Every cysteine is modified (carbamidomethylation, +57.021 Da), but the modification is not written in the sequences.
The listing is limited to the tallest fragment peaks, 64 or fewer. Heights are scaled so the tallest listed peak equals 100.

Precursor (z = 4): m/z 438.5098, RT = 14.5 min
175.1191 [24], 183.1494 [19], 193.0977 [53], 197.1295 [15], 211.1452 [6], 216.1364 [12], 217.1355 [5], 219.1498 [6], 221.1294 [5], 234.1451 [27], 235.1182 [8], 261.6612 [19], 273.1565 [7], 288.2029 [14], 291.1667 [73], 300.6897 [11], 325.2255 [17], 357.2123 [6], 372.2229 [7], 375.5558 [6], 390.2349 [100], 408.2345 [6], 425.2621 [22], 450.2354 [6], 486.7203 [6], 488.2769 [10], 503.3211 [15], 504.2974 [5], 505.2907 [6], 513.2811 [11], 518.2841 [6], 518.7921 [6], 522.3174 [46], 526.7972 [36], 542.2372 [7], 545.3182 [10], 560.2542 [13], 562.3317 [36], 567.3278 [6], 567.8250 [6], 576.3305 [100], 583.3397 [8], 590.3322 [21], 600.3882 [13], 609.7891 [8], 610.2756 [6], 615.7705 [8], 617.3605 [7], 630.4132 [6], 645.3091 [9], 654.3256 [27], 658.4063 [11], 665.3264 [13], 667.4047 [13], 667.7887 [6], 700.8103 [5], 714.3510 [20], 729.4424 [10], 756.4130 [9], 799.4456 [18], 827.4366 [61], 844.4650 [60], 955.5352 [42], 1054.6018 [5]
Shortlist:
1. LRNESNLKPVPIVGSK | confident
Molecular formula: C77H135N23O23
Monoisotopic mass: 1750.0101 Da
Error: -0.0 ppm
Intensity explained: 53%
Bond coverage: 10 of 15
Annotation: 183.15 internal PI-CO; 197.13 internal PV; 211.15 internal PI; 216.14 y2-H2O; 234.15 y2; 273.16 y3-H2O; 291.17 y3; 300.69 y6²⁺; 325.23 internal KPV; 357.21 internal IVGS; 372.22 y4-H2O; 390.23 y4; 503.32 y5; 513.28 b4; 518.28 b9-NH3²⁺; 526.80 b9²⁺; 567.33 b10-H2O²⁺; 567.83 b10-H2O²⁺ 13C; 576.33 b10²⁺; 583.34 y6-NH3; 714.35 b6; 799.45 a7; 827.44 b7; 955.54 b8

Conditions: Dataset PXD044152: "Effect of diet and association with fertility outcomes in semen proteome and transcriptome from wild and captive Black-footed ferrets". Taxonomy: Mustela nigripes. Sample conditions: material: semen (pooled by diet group); method: C18 nanoLC 60 min, Orbitrap Exploris 480, data-dependent acquisition. The digestion used trypsin.